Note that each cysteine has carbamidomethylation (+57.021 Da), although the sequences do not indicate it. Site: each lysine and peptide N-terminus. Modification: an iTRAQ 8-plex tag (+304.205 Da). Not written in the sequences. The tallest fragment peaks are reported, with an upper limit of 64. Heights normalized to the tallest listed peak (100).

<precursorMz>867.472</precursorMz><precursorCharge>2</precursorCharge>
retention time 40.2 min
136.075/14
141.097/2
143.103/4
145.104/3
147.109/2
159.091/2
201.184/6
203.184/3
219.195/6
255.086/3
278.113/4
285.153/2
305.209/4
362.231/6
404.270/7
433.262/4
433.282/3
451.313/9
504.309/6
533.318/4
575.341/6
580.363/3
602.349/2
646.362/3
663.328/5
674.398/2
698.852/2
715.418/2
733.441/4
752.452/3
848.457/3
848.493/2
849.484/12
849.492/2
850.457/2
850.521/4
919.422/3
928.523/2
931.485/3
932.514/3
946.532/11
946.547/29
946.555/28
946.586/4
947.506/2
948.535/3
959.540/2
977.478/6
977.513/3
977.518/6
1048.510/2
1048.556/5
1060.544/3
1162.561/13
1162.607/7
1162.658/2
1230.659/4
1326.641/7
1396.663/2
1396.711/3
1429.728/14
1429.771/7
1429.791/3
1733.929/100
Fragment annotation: 159.09 (imm(W)), 305.21 (intact tag), 362.23 (b1), 433.26 (b2), 504.31 (b3), 575.34 (b4), 646.36 (y5), 674.40 (b5), 931.49 (y8), 959.54 (b8), 1060.54 (y9), 1230.66 (y11), 1733.93 (prec)
Ranking:
1. GAAAVEGVEATLWR - 90%
PTMs: only the fixed ones; Chemical formula: C70[13C]7H124N21[15N]O23; Calculated mass: 1732.9415 Da; Share of listed intensity explained: 34%; Neutral mass: 1732.929 Da; Stretches of unproven order: G7-V8, A10-R14

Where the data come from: The sample analysed here came from Arachis hypogaea. The sample: run type: fraction series; material: shell; extract: high-pH reversed-phase peptide fraction; itraq channels: mixed treatment conditions. Proteins were proteolysed with trypsin. Recorded on TripleTOF 5600.